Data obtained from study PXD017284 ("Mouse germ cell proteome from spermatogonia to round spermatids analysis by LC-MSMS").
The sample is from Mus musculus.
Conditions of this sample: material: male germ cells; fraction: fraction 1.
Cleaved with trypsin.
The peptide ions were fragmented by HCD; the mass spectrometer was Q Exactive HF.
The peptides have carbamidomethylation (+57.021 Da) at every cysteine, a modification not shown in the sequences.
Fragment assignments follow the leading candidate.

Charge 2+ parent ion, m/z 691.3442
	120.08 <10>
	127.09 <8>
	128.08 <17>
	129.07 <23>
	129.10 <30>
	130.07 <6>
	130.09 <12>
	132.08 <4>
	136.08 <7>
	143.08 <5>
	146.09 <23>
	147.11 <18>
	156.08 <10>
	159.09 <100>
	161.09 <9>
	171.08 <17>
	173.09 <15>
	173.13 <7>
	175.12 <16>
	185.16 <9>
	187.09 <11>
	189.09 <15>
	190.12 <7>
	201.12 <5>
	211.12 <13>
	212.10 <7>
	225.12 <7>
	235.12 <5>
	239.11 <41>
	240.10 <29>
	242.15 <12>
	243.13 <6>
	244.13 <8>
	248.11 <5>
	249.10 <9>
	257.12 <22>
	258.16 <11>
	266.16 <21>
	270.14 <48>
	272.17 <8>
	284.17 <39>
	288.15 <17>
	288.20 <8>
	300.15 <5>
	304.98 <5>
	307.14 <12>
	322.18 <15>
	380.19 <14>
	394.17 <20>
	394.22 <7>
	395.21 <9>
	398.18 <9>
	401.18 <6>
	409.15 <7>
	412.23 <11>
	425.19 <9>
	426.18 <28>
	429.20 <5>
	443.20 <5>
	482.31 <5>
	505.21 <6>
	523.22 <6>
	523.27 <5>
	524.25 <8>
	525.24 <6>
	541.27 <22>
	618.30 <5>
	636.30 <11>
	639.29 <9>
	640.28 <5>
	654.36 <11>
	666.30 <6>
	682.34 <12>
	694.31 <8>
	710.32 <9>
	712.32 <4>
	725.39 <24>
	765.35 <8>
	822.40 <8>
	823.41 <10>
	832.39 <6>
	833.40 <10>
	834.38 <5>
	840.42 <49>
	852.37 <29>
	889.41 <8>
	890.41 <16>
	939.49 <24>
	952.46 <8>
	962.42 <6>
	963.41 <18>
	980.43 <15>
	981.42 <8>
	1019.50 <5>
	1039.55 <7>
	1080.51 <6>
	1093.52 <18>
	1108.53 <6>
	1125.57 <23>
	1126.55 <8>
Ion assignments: 129.10: y1-H2O+; 130.09: y1-NH3+; 147.11: y1+; 159.09: immonium W; 225.12: internal IE-H2O; 239.11: b2-H2O+; 240.10: b2-NH3+; 243.13: internal IE; 257.12: b2+; 266.16: y2-H2O+; 284.17: y2+; 300.15: internal DAI; 394.22: y3-H2O+; 401.18: internal WVD; 412.23: y3+; 425.19: b3-H2O+; 426.18: b3-NH3+; 429.20: internal DAIE; 443.20: b3+; 523.27: y4-H2O+; 524.25: b4-H2O+; 525.24: b4-NH3+; 541.27: y4+; 639.29: b5-H2O+; 654.36: y5+; 682.34: precursor-H2O++; 710.32: b6-H2O+; 725.39: y6+; 822.40: y7-H2O+; 823.41: b7-H2O+; 840.42: y7+; 939.49: y8+; 952.46: b8-H2O+; 1080.51: b9-H2O+; 1125.57: y9+
Match: QQWVDAIEQHK
Certainty: 0.99
Could also be: none
Calculated monoisotopic mass: 1380.6786 Da
Error: -3.4 ppm
Explained intensity: 48%
Source protein: Ceramide transfer protein (Cert1, Q9EQG9)
Protein positions: 106-116
Species: Mus musculus
Precursor neutral mass: 1380.674 Da
Order not shown by the fragments: none